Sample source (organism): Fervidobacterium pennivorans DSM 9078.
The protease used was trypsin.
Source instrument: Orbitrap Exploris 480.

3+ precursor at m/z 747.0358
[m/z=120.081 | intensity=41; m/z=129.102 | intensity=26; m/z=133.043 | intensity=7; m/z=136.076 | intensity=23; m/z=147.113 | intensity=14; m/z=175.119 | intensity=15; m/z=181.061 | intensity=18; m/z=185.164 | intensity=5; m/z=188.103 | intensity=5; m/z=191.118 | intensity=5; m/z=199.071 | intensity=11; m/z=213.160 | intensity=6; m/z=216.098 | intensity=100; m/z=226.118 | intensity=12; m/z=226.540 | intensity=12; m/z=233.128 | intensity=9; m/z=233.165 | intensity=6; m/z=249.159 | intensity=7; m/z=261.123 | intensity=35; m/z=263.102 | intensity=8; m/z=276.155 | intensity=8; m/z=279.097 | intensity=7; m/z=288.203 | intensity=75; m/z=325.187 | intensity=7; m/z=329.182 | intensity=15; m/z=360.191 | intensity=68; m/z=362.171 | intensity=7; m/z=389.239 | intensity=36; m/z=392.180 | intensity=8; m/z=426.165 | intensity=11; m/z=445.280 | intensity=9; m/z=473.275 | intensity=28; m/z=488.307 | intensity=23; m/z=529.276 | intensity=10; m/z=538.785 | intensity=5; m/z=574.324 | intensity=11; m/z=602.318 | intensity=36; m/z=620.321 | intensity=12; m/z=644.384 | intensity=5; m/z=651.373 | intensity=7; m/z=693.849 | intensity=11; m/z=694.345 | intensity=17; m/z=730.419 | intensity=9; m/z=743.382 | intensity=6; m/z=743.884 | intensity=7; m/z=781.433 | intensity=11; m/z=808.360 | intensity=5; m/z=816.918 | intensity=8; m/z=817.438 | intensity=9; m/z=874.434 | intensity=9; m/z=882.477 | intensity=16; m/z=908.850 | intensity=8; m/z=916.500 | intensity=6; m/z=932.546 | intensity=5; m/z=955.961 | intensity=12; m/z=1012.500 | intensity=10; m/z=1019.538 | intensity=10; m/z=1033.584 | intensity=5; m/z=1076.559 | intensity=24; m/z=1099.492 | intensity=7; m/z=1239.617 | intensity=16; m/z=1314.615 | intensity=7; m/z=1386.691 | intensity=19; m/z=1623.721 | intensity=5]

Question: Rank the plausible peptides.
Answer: SQLYDFVFYGHTHQIDIR 99%

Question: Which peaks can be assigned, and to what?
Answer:
175.119 y1
288.203 y2
781.433 y6
882.477 y7
1019.538 y8
1076.559 y9
538.785 y9++
1239.617 y10
1386.691 y11
693.849 y11++
743.382 y12++
816.918 y13++
874.434 y14++
955.961 y15++
1012.500 y16++
216.098 b2
329.182 b3
199.071 b2-NH3
188.103 a2
263.102 internal-DF
279.097 internal-YD
362.171 internal-DFV
392.180 internal-LYD
426.165 internal-YDF
120.081 Imm-F
136.076 Imm-Y
694.345 y11++ isotope
743.884 y12++ isotope

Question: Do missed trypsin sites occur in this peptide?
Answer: No missed cleavages.

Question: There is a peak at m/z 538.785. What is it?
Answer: m/z 538.785 is labelled y9++, which refers to the last 9 residues (GHTHQIDIR), charge 2+.

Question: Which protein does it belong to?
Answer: Phosphoesterase (Ferpe_0607, H9UB44), residues 117 to 134.

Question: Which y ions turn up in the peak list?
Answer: y1, y2, y6, y7, y8, y9, y10, y11, y12, y13, y14, y15 and y16.